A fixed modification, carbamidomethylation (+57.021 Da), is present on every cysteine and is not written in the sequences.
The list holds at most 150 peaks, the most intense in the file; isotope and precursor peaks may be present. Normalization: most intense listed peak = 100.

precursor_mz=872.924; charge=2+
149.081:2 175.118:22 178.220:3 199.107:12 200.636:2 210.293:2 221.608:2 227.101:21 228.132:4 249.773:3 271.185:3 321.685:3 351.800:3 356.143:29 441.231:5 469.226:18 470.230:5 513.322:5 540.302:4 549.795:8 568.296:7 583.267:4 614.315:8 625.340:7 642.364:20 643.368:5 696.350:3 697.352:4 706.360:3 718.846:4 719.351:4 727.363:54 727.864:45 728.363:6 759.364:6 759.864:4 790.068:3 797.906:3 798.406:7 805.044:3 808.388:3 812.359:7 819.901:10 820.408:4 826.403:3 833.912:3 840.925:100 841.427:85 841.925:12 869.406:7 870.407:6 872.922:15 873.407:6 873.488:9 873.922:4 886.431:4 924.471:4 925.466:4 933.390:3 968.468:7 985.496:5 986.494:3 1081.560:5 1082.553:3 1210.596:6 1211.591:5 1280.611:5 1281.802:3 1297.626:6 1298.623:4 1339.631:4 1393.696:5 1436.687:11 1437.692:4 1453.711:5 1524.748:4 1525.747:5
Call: AGVPEELVEDEM(+15.99)VRR
Confidence in the match: 0.90
Modified residues: oxidation on M12
Calculated mass: 1743.8461 Da
Matched intensity: 56%
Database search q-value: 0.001
Neutral mass: 1743.833 Da
Order not fixed by the main ion series: A1-V3, P4-E6, V8-D10, E11-R14
Marked peaks: y1 at 175.118, b3 at 228.132, y4-CH4SO at 513.322, b6 at 583.267, y5-CH4SO at 642.364, y5-CH4SO iso1 at 643.368, b7 at 696.350, y5 at 706.360, y12-CH4SO++ at 727.363, y12-CH4SO++ iso1 at 727.864, y12-CH4SO++ iso2 at 728.363, y12++ at 759.364, y12++ iso1 at 759.864, parent-CH4SO++ at 840.925, parent-CH4SO++ iso1 at 841.427, parent-CH4SO++ iso2 at 841.925, parent++ at 872.922, y7-CH4SO at 886.431, y8-CH4SO at 985.496, y8-CH4SO iso1 at 986.494, y12-CH4SO at 1453.711

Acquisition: Organism(s): Flavobacterium johnsoniae UW101. Experimental condition: strain: UW101; material: soluble fraction; extract: SDS-PAGE gel bands, trypsin digest. Protease: trypsin. The data come from Orbitrap Fusion Lumos.